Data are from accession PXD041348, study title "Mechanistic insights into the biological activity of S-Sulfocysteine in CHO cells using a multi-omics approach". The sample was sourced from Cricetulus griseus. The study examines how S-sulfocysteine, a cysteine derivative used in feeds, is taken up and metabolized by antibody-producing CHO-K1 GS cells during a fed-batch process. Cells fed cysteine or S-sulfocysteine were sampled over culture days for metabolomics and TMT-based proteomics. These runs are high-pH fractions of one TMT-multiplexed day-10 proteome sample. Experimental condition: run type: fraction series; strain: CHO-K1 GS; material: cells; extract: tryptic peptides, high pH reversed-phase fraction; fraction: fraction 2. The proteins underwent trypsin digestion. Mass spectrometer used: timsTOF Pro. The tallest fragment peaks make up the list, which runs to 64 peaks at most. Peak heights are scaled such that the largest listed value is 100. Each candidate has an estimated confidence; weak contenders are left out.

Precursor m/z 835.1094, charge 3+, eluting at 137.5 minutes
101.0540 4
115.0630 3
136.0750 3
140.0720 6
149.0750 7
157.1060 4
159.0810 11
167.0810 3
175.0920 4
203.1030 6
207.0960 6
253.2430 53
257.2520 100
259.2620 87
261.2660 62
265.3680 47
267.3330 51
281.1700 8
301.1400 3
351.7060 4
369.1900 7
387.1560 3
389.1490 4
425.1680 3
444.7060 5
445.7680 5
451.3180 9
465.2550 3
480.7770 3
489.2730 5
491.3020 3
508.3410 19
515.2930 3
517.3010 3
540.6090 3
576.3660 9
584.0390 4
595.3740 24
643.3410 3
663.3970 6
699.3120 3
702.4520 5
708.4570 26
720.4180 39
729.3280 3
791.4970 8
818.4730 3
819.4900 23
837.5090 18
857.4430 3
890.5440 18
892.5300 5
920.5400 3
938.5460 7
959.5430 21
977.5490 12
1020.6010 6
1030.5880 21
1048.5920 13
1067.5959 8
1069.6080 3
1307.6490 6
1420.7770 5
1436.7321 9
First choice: [TMTpro]-SLASGVASAMQEETELSGK[TMTpro] (99%)
Backbone bonds with an ion: 13 of 18 | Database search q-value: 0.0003 | Observed mass: 2502.306 Da | Cleavage: one end was not made by the enzyme
Annotated peaks:
389.1490: int MQE
451.3180: y1
508.3410: y2
576.3660: b3
595.3740: y3
663.3970: b4
708.4570: y4
720.4180: b5
791.4970: a6
819.4900: b6
837.5090: y5
920.5400: y6-H2O
938.5460: y6
959.5430: b8-H2O
977.5490: b8
1020.6010: a9
1030.5880: b9-H2O
1048.5920: b9
1067.5959: y7
1307.6490: y9-NH3
1436.7321: b12